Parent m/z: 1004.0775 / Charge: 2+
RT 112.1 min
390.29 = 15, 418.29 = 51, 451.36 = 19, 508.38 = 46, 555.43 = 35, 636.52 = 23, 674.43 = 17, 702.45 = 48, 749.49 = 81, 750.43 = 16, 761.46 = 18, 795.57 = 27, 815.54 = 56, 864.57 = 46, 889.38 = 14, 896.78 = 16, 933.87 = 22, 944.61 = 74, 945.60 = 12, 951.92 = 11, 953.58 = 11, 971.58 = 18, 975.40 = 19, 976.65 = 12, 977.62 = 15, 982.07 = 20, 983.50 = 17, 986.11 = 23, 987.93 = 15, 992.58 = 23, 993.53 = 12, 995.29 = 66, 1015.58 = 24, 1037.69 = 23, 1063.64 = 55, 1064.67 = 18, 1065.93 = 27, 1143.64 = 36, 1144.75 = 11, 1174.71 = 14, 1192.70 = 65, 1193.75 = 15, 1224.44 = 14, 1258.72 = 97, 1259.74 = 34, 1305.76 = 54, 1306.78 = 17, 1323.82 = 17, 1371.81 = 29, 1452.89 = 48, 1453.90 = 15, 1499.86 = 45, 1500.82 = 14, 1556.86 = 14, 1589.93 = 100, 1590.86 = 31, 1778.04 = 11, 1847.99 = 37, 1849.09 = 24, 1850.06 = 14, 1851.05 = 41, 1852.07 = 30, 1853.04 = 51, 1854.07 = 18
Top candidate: (+304.21)-IHFIEAQDLQGK(+304.21)
Estimated probability: 99%
Lower-ranked matches: none found
Modified residues: a TMTpro tag on the N-terminus and a TMTpro tag on K12
Chemical formula: C79[13C]14H149N19[15N]4O25
Precursor mass error: -2.1 ppm
Intensity explained: 72%
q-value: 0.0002
From protein: Extended synaptotagmin-2 (ESYT2, A0FGR8)
Organism: Homo sapiens
Precursor neutral mass: 2006.140 Da
Order not fixed by the main ion series: none
Fragment matches:
1589.93 y11
1258.72 b8
749.49 y4
944.61 b5
995.29 p-H2O²⁺
1192.70 y8
815.54 b4
1063.64 y7
1305.76 y9
418.29 b1
1452.89 y10
702.45 b3
508.38 y2
864.57 y5
1499.86 b10
1143.64 b7
555.43 b2
1259.74 b8 13C
1590.86 y11 13C
1371.81 b9
795.57 y11²⁺
1015.58 b6
636.52 y3
992.58 y6
451.36 y1
1064.67 y7 13C
1306.78 y9 13C
674.43 a3
750.43 y4 13C
1453.90 y10 13C
1193.75 y8 13C
390.29 a1
1174.71 y8-H2O
1556.86 b11
1500.82 b10 13C
993.53 y6 13C
945.60 b5 13C
1144.75 b7 13C

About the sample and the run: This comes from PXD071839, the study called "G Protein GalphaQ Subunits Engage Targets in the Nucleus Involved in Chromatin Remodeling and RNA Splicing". The sample comes from Homo sapiens. Conditions of this sample: strain: HEK293A; material: cells; extract: streptavidin pulldown of biotinylated proteins; multiplexed conditions: Galphaq(Q209L)-TurboID, Galphaq(wild type)-TurboID, TurboID-CaaX control. Digestion: trypsin. Spectra from Orbitrap Fusion, fragmentation method CID. Fragment m/z values are accurate only to about 0.5.